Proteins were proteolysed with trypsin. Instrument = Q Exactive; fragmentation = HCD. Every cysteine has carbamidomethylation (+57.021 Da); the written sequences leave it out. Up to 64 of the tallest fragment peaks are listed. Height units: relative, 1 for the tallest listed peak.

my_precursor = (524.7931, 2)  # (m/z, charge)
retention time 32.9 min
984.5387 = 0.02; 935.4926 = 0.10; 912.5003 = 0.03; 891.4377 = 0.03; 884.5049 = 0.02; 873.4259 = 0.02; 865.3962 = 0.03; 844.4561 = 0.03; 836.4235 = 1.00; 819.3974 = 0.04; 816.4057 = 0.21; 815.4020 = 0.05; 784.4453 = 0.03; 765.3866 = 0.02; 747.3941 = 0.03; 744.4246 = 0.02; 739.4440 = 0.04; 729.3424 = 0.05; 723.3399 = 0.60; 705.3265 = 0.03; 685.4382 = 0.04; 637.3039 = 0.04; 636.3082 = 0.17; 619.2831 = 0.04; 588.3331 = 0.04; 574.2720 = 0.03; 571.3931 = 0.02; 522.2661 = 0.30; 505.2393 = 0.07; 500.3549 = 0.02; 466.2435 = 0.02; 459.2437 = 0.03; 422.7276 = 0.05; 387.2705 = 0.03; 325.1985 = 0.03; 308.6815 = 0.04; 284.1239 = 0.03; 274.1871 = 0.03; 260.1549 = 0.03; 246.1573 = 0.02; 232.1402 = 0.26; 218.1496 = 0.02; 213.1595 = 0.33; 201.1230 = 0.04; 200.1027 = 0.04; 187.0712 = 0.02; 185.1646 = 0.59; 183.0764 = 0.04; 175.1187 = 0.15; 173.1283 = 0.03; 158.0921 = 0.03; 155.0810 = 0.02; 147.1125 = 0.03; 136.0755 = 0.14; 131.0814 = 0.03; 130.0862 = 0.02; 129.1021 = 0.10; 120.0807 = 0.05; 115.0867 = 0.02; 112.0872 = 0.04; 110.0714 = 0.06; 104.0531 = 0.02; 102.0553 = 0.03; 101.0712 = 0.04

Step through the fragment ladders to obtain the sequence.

With a charge of 2+, the precursor at m/z 524.7931 amounts to 1047.572 Da as a neutral molecule.

y ladder from the C-terminus, baseline water + proton = 19.018:
y1 175.1187: +156.1009 = R
y(n) 522.2661: +347.1474 = a stretch of undetermined residues
y(n) 636.3082: +114.0421 = N
y(n) 723.3399: +87.0317 = S
y(n) 836.4235: +113.0836 = L/I
y(n) 935.4926: +99.0691 = V
Beyond the last y ion, up to the whole peptide (MH+): 113.09 = L/I

These singly charged ions give only part of the sequence: LVLSN<gap 347.1474>R. Any L could be I.

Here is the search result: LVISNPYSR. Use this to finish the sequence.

347.1474: PYS, 347.148 by calculation
Peptide mass: 1047.571 Da (calculated).

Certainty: confident
Identified fragments: 175.1187 -> y1 +R, 522.2661 -> y4 +PYS, 636.3082 -> y5 +N, 723.3399 -> y6 +S, 836.4235 -> y7 +I, 935.4926 -> y8 +V, 213.1595 -> b2 +LV, 158.0921 -> y1-NH3, 505.2393 -> y4-NH3, 619.2831 -> y5-NH3, 705.3265 -> y6-H2O, 819.3974 -> y7-NH3, 459.2437 -> y8-H2O 2+, 185.1646 -> a2, 173.1283 -> IS-CO internal, 201.1230 -> IS internal, 112.0872 -> immonium R-NH3, 136.0755 -> immonium Y